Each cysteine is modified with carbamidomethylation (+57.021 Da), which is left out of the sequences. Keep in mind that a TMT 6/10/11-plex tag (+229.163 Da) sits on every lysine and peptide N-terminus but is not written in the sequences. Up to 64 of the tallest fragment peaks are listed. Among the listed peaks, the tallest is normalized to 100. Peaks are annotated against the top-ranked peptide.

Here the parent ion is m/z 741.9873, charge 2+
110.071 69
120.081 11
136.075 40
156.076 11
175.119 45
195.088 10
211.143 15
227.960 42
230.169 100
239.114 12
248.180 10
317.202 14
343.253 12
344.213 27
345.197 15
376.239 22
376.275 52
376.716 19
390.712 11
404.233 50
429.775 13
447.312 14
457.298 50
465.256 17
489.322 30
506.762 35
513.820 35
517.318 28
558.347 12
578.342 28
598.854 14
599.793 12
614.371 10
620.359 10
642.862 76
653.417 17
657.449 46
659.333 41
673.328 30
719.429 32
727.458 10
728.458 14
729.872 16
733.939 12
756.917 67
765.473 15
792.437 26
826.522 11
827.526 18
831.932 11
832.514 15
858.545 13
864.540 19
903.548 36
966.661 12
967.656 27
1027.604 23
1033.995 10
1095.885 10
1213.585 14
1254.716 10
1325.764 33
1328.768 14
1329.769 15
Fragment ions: y1+ +K = 376.275, y2+ +A = 447.312, y4+ +PI = 657.449, y7+ +PIV = 966.661, b1+ +S = 317.202, b2+ +S = 404.233, b3+ +I = 517.318, b4+ +P = 614.371, b5+ +I = 727.458, b6+ +V = 826.522, a2+ = 376.239, a3+ = 489.322, whole tag = 230.169
Suggested sequence: SSIPIVPIAK
How sure: very high, 99%
Modifications: only the fixed ones | Formula: C64[13C]8H125N13[15N]2O17 | Theoretical neutral mass: 1481.9587 Da | Matched intensity: 25% | Backbone bonds with an ion: 8 of 9 | Measured neutral mass: 1481.960 Da | Stretches of unproven order: P7-I8

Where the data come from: Sample: Drosophila melanogaster. Conditions of this sample: material: embryos; time: 18-24 h after egg laying; extract: anti-HA immunoprecipitation; mixed conditions: BRWD3-HA IP and Oregon-R control IP, 3 replicates each. The digest was prepared with trypsin. Acquired on Orbitrap Fusion with HCD.